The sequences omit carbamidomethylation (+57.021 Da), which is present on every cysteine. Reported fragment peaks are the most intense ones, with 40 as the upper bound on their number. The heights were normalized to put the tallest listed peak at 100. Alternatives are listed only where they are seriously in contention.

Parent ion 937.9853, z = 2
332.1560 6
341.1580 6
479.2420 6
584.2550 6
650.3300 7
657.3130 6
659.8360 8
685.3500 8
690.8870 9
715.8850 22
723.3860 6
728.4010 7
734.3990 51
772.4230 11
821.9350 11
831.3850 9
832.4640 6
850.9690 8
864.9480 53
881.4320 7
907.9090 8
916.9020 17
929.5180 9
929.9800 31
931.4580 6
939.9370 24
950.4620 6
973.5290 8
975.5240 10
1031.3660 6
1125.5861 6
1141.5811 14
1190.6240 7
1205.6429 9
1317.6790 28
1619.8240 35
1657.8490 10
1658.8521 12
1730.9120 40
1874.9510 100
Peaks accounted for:
| m/z | ion |
|---|---|
| 864.95 | b16++ |
| 734.40 | b6 |
| 1317.68 | b12 |
| 715.89 | b13++ |
| 1141.58 | y11 |
| 1658.85 | b15 M+1 |
| 772.42 | b14++ |
| 1657.85 | b15 |
| 973.53 | b9 |
| 650.33 | b12-H2O++ |
| 332.16 | y3 |
Sequences that fit: {"KVLETYPAASEQLINAQ": 0.80, "something else": 0.20}

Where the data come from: The origin of the sample is Periconia digitata. Proteolysis: trypsin. Measurements were performed with timsTOF Pro as the instrument.